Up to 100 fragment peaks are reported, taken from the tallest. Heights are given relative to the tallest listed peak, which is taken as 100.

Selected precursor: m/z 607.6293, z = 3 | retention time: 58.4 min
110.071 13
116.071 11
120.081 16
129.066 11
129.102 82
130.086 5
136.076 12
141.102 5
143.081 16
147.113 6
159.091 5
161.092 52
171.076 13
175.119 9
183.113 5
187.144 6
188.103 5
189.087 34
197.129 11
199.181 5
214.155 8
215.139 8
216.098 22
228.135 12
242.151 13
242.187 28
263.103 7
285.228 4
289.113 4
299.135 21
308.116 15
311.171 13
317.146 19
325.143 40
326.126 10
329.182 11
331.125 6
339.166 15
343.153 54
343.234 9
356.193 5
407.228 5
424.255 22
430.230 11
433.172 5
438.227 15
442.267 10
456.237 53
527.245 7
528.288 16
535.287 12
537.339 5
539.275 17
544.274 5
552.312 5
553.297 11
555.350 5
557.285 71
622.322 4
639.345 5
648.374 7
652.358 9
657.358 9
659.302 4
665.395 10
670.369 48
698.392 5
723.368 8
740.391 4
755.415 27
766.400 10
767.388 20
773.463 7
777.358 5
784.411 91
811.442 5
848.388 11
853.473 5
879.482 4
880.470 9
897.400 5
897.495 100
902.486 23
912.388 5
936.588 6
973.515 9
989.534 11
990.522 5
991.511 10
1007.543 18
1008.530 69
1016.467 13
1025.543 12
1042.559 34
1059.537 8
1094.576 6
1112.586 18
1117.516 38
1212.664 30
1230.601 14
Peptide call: TNDFLITGGDKYDFSK (prob. 0.90)
Modifications: none | Monoisotopic mass: 1819.8628 Da | Share of listed intensity explained: 13% | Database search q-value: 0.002 | Precursor neutral mass: 1819.866 Da
Matched peaks: 147.11 = y1 | 659.30 = y5 | 1016.47 = y9 | 1117.52 = y10 | 1230.60 = y11 | 216.10 = b2 | 331.13 = b3 | 129.10 = y1-18 | 130.09 = y1-17 | 188.10 = a2 | 120.08 = imm. F | 136.08 = imm. Y

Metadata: The protease here was trypsin. Mass spectrometer used: Orbitrap Exploris 480.